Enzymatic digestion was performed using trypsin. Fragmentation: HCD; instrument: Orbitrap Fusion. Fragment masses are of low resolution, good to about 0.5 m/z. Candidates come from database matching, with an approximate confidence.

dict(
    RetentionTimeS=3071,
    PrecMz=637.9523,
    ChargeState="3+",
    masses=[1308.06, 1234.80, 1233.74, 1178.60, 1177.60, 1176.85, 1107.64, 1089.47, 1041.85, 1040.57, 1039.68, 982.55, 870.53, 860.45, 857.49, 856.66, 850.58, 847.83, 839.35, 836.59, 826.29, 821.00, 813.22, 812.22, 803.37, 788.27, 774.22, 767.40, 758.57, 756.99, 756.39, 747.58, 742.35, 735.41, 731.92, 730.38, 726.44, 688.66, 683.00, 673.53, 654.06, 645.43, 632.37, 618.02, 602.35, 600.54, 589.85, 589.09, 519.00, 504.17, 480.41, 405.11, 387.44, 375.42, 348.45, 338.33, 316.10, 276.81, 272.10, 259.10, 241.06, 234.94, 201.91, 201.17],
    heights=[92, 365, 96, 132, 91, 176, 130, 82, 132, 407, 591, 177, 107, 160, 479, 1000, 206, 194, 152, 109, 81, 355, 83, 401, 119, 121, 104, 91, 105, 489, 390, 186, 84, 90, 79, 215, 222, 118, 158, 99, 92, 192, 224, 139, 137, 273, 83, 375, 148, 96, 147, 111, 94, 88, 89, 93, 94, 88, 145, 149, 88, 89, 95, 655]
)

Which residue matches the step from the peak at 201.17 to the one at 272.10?
Subtraction gives 70.93, which matches the residue mass of alanine (A) (71.04).

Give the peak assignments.
  201.17 b2+
  272.10 b3+
  589.09 y10++
  632.37 p-H2O+++
  645.43 y5-H2O+
  683.00 y12++
  756.39 y13++
  812.22 y14-H2O++
  821.00 y14++
  856.66 y15++
  982.55 y8+
  1039.68 y9+
  1040.57 y9+ iso1
  1178.60 b11+
  1233.74 y11+

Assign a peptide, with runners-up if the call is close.
  SLAEFMGHGFTAEEEEK (firm)

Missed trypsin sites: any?
None.